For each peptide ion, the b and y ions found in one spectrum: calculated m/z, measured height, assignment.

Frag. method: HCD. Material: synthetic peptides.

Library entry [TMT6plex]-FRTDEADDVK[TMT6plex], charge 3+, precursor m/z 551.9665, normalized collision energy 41
267.173 9 b(2)^2
317.697 5 b(3)^2
353.203 3 y(4)^2
375.211 100 b(4)^2
376.276 60 y(1)
377.239 4 b(1)
439.732 20 b(5)^2
475.251 4 b(6)^2
475.344 60 y(2)
532.764 47 b(7)^2
533.340 2 b(2)
590.278 75 b(8)^2
590.371 33 y(3)
639.330 1 y(9)^2
639.812 4 b(9)^2
705.398 18 y(4)
776.435 11 y(5)
878.457 5 b(5)
905.478 14 y(6)
949.494 3 b(6)
1020.505 3 y(7)
1064.521 7 b(7)
1121.552 3 y(8)
1179.548 27 b(8)
1278.616 3 b(9)

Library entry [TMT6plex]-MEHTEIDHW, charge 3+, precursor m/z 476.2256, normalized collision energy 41
205.097 7 y(1)
314.160 23 b(3)^2
342.156 10 y(2)
361.211 36 b(1)
364.684 13 b(4)^2
429.205 7 b(5)^2
457.183 4 y(3)
490.253 100 b(2)
543.260 2 b(7)^2
570.267 2 y(4)
627.312 22 b(3)
728.360 5 b(4)
857.402 8 b(5)
1085.513 4 b(7)

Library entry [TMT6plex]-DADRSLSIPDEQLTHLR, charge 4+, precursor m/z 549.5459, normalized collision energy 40
175.119 41 y(1)
213.135 13 y(3)^2
263.658 7 y(4)^2
288.203 16 y(2)
320.200 1 y(5)^2
344.185 5 b(4)^2
345.197 8 b(1)
387.701 3 b(5)^2
416.234 3 b(2)
425.262 24 y(3)
444.243 8 b(6)^2
487.759 64 b(7)^2
526.310 51 y(4)
531.261 6 b(3)
544.301 46 b(8)^2
592.827 4 b(9)^2
639.394 33 y(5)
650.341 100 b(10)^2
687.362 3 b(4)
714.862 24 b(11)^2
767.452 10 y(6)
778.891 8 b(12)^2
887.478 2 b(6)
896.495 7 y(7)
974.510 8 b(7)
1011.522 6 y(8)
1087.594 6 b(8)
1108.575 4 y(9)
1299.674 3 b(10)